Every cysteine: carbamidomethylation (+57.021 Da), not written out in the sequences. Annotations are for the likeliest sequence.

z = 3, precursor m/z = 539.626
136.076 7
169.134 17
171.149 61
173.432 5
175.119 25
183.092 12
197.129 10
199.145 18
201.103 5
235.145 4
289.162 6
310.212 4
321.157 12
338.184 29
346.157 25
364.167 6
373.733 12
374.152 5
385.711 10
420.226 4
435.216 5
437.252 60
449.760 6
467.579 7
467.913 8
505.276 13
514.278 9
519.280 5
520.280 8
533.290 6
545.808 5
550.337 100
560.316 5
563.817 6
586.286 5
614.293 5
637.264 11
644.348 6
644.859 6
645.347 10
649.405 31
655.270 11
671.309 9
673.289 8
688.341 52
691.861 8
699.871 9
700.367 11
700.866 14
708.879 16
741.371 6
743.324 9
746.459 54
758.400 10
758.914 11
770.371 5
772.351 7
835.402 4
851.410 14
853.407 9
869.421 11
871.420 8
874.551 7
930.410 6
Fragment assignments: 175.12 y1; 338.18 y2; 437.25 y3; 550.34 y4; 649.41 y5; 746.46 y6; 373.73 y6²⁺; 874.55 y7; 514.28 y8²⁺; 563.82 y9²⁺; 645.35 y10²⁺; 199.15 b2; 743.32 b6; 871.42 b7; 321.16 y2-NH3; 420.23 y3-NH3; 505.28 y8-H2O²⁺; 700.87 y11-H2O²⁺; 853.41 b7-H2O; 171.15 a2; 169.13 internal PV-CO; 197.13 internal PV; 310.21 internal PVI; 136.08 immonium Y
Sequence: VVEYVEKPVIVYR plus an aluminium ion in place of three protons (+23.958 Da), site not determined
Estimated probability: 0.90
From protein: Major outer membrane protein (HMPREF0397_1003, D5RCR8)
Protein's organism: Fusobacterium nucleatum
Observed mass: 1615.856 Da

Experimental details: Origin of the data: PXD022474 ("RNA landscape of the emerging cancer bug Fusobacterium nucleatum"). Species sampled: Fusobacterium nucleatum subsp. nucleatum ATCC 23726. The sample was digested using trypsin. Recorded with HCD fragmentation (instrument: Orbitrap Fusion).